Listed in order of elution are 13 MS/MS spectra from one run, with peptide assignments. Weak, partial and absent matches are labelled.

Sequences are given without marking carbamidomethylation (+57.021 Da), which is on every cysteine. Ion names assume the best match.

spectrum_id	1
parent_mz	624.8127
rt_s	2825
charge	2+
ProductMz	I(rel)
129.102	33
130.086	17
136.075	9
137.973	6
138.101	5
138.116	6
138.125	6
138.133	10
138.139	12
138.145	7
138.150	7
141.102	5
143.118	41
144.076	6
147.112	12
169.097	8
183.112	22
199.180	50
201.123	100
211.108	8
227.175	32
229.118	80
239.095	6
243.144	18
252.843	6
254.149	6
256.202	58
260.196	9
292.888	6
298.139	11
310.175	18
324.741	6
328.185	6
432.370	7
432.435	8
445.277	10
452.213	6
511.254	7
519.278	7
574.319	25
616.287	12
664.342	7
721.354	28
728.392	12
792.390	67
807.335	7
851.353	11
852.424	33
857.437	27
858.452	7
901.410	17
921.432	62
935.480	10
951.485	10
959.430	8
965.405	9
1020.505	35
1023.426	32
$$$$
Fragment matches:
m/z 147.11: y1 +K
m/z 260.20: y2 +L
m/z 445.28: y4 +GQ
m/z 574.32: y5 +E
m/z 721.35: y6 +M[Oxidation]
m/z 792.39: y7 +A
m/z 921.43: y8 +E
m/z 1020.51: y9 +V
m/z 229.12: b2 +EV
m/z 328.19: b3 +V
m/z 129.10: y1-H2O
m/z 130.09: y1-NH3
m/z 728.39: y7-CH4SO
m/z 857.44: y8-CH4SO
m/z 452.21: y8-H2O(2+)
m/z 211.11: b2-H2O
m/z 310.18: b3-H2O
m/z 201.12: a2
Top hit: EVVEAM[Oxidation]EGQLK (0.99)

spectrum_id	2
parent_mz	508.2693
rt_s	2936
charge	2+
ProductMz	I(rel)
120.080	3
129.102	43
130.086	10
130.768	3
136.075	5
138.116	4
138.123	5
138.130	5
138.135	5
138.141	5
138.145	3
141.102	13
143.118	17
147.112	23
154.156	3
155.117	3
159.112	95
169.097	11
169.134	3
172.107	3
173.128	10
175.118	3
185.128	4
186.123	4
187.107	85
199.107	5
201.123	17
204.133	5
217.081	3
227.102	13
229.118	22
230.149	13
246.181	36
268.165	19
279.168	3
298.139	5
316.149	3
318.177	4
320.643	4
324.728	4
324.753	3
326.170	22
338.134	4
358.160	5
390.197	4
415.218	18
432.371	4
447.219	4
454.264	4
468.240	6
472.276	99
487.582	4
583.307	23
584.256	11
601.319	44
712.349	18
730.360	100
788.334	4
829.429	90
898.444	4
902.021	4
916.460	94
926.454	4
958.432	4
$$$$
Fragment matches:
m/z 147.11: y1 +K
m/z 246.18: y2 +V
m/z 472.28: y4 +PE
m/z 601.32: y5 +E
m/z 730.36: y6 +E
m/z 829.43: y7 +V
m/z 916.46: y8 +S
m/z 187.11: b2 +VS
m/z 415.22: b4 +VE
m/z 129.10: y1-H2O
m/z 130.09: y1-NH3
m/z 454.26: y4-H2O
m/z 583.31: y5-H2O
m/z 712.35: y6-H2O
m/z 898.44: y8-H2O
m/z 169.10: b2-H2O
m/z 268.17: b3-H2O
m/z 159.11: a2
m/z 199.11: int(EP-CO)
m/z 201.12: int(VE-CO)
m/z 227.10: int(EP)
m/z 229.12: int(VE)
m/z 298.14: int(SVE-H2O)
m/z 316.15: int(SVE)
m/z 326.17: int(PEV)
m/z 358.16: int(VEE)
Top hit: VSVEEPEVK (0.99)

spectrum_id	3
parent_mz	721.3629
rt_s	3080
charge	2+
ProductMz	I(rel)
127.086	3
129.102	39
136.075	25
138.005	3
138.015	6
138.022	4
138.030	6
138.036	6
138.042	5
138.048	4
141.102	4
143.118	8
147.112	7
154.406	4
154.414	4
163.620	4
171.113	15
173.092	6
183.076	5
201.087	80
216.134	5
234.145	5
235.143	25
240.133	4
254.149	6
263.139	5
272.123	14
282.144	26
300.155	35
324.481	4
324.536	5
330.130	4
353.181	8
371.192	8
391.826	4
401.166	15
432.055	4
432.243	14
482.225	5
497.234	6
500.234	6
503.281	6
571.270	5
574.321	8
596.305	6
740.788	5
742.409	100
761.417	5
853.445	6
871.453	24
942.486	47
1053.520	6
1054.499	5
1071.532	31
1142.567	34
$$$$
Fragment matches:
m/z 147.11: y1 +K
m/z 1142.57: y9
m/z 171.11: b2 +LG
m/z 300.16: b3 +E
m/z 129.10: y1-H2O
m/z 282.14: b3-H2O
m/z 143.12: a2
Top hit: LGEDREGMFLFK (0.30); else another sequence or form (0.70)

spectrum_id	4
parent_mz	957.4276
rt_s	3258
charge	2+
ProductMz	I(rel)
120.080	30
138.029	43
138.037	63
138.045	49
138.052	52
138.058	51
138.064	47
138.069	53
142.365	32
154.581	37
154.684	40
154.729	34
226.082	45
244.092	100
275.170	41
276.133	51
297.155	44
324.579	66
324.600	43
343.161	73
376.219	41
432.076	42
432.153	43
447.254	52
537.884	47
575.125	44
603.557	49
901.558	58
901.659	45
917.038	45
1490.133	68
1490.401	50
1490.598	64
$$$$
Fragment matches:
m/z 275.17: y3 +GAK
m/z 376.22: y4 +T
m/z 447.25: y5 +A
m/z 244.09: b2 +EN
m/z 343.16: b3 +V
m/z 226.08: b2-H2O
m/z 120.08: imm. F
Top hit: ENVFQQAGGNM[Oxidation]M[Oxidation]GAATGAK (0.90)

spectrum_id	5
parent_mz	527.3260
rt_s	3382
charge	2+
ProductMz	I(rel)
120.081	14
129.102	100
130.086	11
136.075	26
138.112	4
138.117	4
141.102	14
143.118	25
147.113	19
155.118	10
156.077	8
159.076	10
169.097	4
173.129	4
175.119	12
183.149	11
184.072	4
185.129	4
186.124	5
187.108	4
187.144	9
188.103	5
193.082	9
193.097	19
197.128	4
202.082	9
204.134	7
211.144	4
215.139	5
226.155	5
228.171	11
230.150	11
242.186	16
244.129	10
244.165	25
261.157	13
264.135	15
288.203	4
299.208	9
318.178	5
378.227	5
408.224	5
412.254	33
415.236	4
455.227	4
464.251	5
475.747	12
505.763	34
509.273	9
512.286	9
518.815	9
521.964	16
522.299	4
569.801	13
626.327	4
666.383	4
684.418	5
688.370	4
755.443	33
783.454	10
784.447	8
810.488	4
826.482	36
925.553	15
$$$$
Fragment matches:
m/z 147.11: y1 +K
m/z 244.17: y2 +P
m/z 826.48: y7
m/z 925.55: y8 +V
m/z 228.17: b2 +KV
m/z 810.49: b7
m/z 129.10: y1-H2O
m/z 130.09: y1-NH3
m/z 226.16: y2-H2O
m/z 211.14: b2-NH3
m/z 518.82: p-NH3(2+)
Top hit: KVPTDRLPK (0.60); else another sequence or form (0.40)

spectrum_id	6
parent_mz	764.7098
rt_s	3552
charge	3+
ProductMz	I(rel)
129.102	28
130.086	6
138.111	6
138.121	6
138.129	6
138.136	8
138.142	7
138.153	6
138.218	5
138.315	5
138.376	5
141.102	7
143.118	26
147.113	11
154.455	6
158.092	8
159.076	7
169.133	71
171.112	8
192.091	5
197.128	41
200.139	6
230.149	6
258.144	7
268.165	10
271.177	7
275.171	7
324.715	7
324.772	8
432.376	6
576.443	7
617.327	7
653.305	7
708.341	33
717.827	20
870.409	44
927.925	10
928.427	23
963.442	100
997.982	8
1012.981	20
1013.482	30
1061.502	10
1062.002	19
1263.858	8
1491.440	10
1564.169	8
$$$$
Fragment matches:
m/z 147.11: y1 +K
m/z 275.17: y3 +GA
m/z 617.33: y7
m/z 870.41: y18(2+)
m/z 927.93: y19(2+) +D
m/z 963.44: y20(2+) +A
m/z 1012.98: y21(2+) +V
m/z 1061.50: y22(2+) +P
m/z 171.11: b2 +VA
m/z 268.17: b3 +P
m/z 129.10: y1-H2O
m/z 130.09: y1-NH3
m/z 200.14: y2-H2O
m/z 258.14: y3-NH3
m/z 143.12: a2
m/z 1013.48: y21(2+)+i
m/z 1062.00: y22(2+)+i
Top hit: VAPVADERPPAADADEAAAAEGAK (0.90)

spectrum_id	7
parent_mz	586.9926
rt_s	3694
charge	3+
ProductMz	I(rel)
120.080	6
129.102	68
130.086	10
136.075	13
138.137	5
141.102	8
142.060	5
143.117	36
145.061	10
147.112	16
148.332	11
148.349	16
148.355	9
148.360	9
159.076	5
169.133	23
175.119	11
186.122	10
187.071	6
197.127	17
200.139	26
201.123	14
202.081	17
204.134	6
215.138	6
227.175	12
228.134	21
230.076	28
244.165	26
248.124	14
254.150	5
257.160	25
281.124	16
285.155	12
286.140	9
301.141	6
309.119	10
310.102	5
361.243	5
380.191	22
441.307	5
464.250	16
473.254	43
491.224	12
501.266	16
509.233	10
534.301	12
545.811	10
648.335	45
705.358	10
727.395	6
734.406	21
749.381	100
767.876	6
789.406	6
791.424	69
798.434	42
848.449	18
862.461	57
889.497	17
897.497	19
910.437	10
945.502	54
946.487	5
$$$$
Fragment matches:
m/z 147.11: y1 +K
m/z 361.24: y3 +TI
m/z 734.41: y7
m/z 791.42: y8 +G
m/z 862.46: y9 +A
m/z 727.40: b6
m/z 798.43: b7 +A
m/z 897.50: b8 +V
m/z 129.10: y1-H2O
m/z 130.09: y1-NH3
m/z 202.08: int(GGS)
m/z 228.13: int(VAG)
m/z 285.16: int(VAGG)
m/z 286.14: int(DAV)
Top hit: LKELQDAVAGGSTQTIK (0.90)

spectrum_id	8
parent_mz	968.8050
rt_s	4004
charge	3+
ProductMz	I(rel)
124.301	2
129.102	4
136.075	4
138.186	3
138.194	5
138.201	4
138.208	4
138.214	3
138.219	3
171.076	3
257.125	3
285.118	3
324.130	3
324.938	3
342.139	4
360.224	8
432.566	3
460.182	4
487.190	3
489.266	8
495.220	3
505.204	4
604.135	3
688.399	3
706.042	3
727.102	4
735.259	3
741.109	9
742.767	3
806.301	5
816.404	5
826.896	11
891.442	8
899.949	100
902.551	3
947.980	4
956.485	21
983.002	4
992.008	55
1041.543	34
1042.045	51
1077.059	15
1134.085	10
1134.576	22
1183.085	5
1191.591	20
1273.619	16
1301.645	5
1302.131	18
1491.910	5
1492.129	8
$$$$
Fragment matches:
m/z 360.22: y3 +NVK
m/z 489.27: y4 +E
m/z 688.40: y6 +AK
m/z 899.95: y17(2+)
m/z 956.49: y18(2+) +L
m/z 992.01: y19(2+) +A
m/z 1041.54: y20(2+) +V
m/z 1077.06: y21(2+) +A
m/z 1134.09: y22(2+) +N
m/z 1191.59: y23(2+) +D
m/z 1301.65: y25(2+) +GY
m/z 129.10: y1-H2O
m/z 891.44: y17-NH3(2+)
m/z 947.98: y18-NH3(2+)
m/z 983.00: y19-H2O(2+)
m/z 1183.09: y23-NH3(2+)
m/z 285.12: b4-H2O
m/z 342.14: b5-H2O
m/z 505.20: b6-H2O
m/z 735.26: b8-NH3
m/z 806.30: b9-NH3
m/z 136.08: imm. Y
m/z 1042.05: y20(2+)+i
Top hit: GGSTGYDNAVALPAGGRGDEEELAKENVK (0.90)

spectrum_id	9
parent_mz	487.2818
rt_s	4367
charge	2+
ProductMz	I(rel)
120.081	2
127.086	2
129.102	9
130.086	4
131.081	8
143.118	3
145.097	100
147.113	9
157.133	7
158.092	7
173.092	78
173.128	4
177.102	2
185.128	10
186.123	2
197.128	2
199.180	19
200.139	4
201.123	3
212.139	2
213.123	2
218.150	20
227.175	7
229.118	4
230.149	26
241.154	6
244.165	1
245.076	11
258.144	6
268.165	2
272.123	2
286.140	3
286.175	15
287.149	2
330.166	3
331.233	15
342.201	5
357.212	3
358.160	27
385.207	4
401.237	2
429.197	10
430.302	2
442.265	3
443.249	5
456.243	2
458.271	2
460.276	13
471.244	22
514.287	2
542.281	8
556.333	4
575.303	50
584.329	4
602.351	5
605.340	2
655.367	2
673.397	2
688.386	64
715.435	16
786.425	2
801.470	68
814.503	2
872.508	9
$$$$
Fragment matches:
m/z 147.11: y1 +K
m/z 218.15: y2 +A
m/z 331.23: y3 +I
m/z 460.28: y4 +E
m/z 575.30: y5 +D
m/z 688.39: y6 +I
m/z 801.47: y7 +L
m/z 401.24: y7(2+)
m/z 872.51: y8 +A
m/z 173.09: b2 +TA
m/z 286.18: b3 +L
m/z 514.29: b5 +ID
m/z 129.10: y1-H2O
m/z 130.09: y1-NH3
m/z 200.14: y2-H2O
m/z 201.12: y2-NH3
m/z 442.27: y4-H2O
m/z 443.25: y4-NH3
m/z 268.17: b3-H2O
m/z 145.10: a2
m/z 157.13: int(AL-CO)
m/z 185.13: int(AL)
m/z 199.18: int(LI-CO)
m/z 227.18: int(LI)
m/z 229.12: int(ID)
m/z 245.08: int(DE)
m/z 342.20: int(LID)
m/z 358.16: int(IDE)
m/z 429.20: int(DEIA)
m/z 471.24: int(LIDE)
Top hit: TALIDEIAK (0.99)

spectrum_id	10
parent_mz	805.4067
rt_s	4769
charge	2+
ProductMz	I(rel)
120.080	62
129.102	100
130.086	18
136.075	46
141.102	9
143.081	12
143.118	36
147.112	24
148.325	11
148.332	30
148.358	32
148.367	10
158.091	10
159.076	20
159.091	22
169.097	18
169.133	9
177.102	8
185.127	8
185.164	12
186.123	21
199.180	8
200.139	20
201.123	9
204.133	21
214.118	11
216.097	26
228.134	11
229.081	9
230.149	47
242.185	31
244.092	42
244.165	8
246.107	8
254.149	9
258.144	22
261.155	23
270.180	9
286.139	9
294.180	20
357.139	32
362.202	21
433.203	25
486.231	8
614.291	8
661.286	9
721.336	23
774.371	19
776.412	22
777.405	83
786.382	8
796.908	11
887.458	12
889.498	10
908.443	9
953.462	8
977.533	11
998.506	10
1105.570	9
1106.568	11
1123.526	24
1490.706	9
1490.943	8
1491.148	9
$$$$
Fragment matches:
m/z 147.11: y1 +K
m/z 204.13: y2 +G
m/z 362.20: y4 +AS
m/z 776.41: y8
m/z 889.50: y9 +I
m/z 1105.57: y11 +ES
m/z 143.08: b2 +AA
m/z 129.10: y1-H2O
m/z 130.09: y1-NH3
m/z 186.12: y2-H2O
m/z 120.08: imm. F
m/z 1106.57: y11+i
Top hit: AASQFESITAEIASGK (0.90)

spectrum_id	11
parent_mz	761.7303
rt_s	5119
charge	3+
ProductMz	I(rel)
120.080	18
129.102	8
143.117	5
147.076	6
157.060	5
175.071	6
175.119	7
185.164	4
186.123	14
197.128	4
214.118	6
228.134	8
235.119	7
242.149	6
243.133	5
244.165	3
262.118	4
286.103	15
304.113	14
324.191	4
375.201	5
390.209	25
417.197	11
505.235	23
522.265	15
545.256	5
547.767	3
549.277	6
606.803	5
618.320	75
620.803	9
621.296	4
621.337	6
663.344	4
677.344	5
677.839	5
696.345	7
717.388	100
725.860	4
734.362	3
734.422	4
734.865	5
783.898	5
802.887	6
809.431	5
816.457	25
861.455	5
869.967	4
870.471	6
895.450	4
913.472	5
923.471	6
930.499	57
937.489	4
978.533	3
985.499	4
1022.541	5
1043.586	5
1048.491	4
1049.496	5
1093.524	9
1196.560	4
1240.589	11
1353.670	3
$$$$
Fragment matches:
m/z 175.12: y1 +R
m/z 390.21: y3 +NT
m/z 505.24: y4 +D
m/z 618.32: y5 +I
m/z 717.39: y6 +V
m/z 816.46: y7 +V
m/z 930.50: y8 +N
m/z 1043.59: y9 +L
m/z 869.97: y15(2+)
m/z 175.07: b2 +SS
m/z 304.11: b3 +E
m/z 417.20: b4 +L
m/z 545.26: b5 +Q
m/z 1093.52: b10
m/z 1240.59: b11 +F
m/z 620.80: b11(2+)
m/z 1353.67: b12 +L
m/z 677.34: b12(2+)
m/z 734.36: b13(2+) +N
m/z 783.90: b14(2+) +V
m/z 913.47: y8-NH3
m/z 861.46: y15-NH3(2+)
m/z 157.06: b2-H2O
m/z 286.10: b3-H2O
m/z 147.08: a2
m/z 186.12: int(VN-CO)
m/z 214.12: int(VN)
m/z 228.13: int(LN)
m/z 235.12: int(PH)
m/z 242.15: int(LQ)
m/z 243.13: int(EL)
m/z 262.12: int(NF)
m/z 375.20: int(NFL)
m/z 549.28: int(PHTVN)
m/z 696.35: int(PHTVNF)
m/z 120.08: imm. F
m/z 734.87: b13(2+)+i
m/z 870.47: y15(2+)+i
Top hit: SSELQPHTVNFLNVVIDNTR (0.99)

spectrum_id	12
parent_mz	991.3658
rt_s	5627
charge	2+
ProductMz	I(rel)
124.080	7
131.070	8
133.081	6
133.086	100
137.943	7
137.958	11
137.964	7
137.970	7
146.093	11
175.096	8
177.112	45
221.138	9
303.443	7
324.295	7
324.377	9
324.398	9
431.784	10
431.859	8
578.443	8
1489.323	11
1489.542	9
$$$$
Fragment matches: none
Top hit: not identified

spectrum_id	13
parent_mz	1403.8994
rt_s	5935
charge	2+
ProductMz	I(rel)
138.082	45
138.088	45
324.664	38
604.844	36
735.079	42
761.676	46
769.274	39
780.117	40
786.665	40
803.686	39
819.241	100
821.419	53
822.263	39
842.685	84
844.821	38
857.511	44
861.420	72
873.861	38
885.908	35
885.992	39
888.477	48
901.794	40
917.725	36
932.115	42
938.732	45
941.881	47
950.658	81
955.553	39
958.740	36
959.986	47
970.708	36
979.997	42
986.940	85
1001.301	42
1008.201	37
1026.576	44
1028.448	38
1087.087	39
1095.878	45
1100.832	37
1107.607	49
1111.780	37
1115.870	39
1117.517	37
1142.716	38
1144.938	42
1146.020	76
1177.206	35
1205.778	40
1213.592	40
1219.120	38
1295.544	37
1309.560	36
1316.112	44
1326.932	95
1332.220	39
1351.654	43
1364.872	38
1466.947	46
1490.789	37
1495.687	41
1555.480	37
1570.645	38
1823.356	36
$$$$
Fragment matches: none
Top hit: no peptide assigned

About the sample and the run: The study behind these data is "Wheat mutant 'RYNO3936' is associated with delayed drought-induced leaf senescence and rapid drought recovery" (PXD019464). The analysed material came from Triticum aestivum. The sample: material: leaf. The proteins underwent trypsin digestion. These spectra were measured on Orbitrap Fusion.